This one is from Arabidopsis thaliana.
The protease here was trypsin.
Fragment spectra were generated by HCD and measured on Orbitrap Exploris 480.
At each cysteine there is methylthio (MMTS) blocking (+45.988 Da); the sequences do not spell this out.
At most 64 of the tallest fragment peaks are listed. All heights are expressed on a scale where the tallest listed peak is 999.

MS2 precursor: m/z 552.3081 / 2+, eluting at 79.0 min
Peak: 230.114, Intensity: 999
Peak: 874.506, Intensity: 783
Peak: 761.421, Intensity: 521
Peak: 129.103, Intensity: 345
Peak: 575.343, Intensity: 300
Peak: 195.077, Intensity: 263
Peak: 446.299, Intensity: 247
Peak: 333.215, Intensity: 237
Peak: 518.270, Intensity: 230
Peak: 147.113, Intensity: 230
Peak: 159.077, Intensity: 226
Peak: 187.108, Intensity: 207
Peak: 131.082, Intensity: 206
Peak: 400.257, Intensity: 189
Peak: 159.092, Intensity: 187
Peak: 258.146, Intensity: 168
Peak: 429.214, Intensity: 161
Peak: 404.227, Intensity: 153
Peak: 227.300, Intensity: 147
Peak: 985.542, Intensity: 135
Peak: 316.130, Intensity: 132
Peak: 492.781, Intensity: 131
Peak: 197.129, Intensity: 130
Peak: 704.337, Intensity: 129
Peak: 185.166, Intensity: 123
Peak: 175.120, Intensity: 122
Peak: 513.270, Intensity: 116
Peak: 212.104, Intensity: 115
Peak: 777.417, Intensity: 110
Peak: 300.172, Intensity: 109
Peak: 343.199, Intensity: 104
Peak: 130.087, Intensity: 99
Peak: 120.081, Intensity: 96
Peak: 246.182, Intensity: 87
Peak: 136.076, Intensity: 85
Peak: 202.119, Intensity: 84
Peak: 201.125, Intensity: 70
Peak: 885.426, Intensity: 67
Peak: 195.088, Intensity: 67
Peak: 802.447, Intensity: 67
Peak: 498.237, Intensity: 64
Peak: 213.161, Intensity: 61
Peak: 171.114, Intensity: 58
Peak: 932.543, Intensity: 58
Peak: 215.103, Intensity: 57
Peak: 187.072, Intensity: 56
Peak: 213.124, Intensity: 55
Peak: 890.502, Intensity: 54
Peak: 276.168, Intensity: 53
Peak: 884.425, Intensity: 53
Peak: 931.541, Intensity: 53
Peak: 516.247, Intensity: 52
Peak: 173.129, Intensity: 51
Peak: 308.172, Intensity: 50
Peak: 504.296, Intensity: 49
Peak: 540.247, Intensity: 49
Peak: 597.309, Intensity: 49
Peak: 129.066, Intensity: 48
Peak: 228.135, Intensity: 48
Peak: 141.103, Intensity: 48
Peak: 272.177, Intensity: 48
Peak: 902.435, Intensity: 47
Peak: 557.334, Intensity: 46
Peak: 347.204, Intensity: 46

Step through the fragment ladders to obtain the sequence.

The 2+ precursor ion, m/z 552.3081, has neutral mass 1102.602 Da.

y ions, from the C-terminus, starting at water plus a proton (19.018):
y1 147.113: +128.095 = K
y2 246.182: +99.069 = V
y3 333.215: +87.033 = S
y4 446.299: +113.084 = L/I
y5 575.343: +129.044 = E
y6 761.421: +186.078 = W
y7 874.506: +113.085 = L/I
End of the y ladder to MH+: 229.10 = possibly Q + T

b-ion ladder, read starting at the N-terminus, from a single proton (1.007):
b2 230.114: +229.107 = possibly Q + T
b3 343.199: +113.085 = L/I

From these steps alone: [gap 229.107]LWELSVK. Mass does not tell L from I, so L stands for either.

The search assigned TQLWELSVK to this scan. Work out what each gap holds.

The gap of 229.107 is TQ, calculated 229.106.
Whole peptide: calculated 1102.602 Da, measured 1102.602.

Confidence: 99%
Fragment assignments:
147.113  y1
246.182  y2
333.215  y3
446.299  y4
575.343  y5
761.421  y6
874.506  y7
230.114  b2
343.199  b3
129.103  y1-H2O
130.087  y1-NH3
557.334  y5-H2O
985.542  y8-NH3
492.781  y8-H2O++
212.104  b2-H2O
202.119  a2
173.129  int. LS-CO
187.108  int. SV
201.125  int. LS
272.177  int. LW-CO
300.172  int. LW
316.130  int. WE
429.214  int. LWE
516.247  int. WELS
159.092  imm. W